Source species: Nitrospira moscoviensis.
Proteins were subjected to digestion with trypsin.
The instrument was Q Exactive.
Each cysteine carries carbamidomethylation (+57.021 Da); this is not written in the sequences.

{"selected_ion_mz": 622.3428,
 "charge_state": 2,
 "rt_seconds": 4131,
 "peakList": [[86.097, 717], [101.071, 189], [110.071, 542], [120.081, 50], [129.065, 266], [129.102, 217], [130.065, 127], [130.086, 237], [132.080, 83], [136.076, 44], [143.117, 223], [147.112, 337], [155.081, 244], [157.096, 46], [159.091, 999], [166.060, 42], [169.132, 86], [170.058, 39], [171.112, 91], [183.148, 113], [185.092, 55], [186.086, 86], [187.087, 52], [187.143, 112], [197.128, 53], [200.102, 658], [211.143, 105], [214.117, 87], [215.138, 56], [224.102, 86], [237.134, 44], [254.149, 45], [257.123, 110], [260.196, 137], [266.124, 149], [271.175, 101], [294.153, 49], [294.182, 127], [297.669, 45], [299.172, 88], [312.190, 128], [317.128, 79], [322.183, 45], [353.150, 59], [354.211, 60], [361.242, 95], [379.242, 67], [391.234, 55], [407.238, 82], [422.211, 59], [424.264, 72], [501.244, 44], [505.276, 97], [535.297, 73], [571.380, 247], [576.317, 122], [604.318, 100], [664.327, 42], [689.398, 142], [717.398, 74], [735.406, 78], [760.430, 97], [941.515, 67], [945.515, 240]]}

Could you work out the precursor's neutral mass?
1242.671 Da, which is the difference m/z − 1.00728 multiplied by 2.

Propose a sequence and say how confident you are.
GAAVGQALANMLK [99%]

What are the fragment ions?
{"y1": 147.112, "y2": 260.196, "y3": 391.234, "y4": 505.276, "y5": 576.317, "y6": 689.398, "y7": 760.430, "y9": 945.515, "b2": 129.065, "b3": 200.102, "b4": 299.172, "y1-18": 129.102, "y1-17": 130.086, "a2": 101.071, "a4": 271.175, "internal GQA": 257.123, "internal ANM": 317.128, "Imm-L/I": 86.097}

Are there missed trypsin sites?
No.

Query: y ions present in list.
y1, y2, y3, y4, y5, y6, y7 and y9.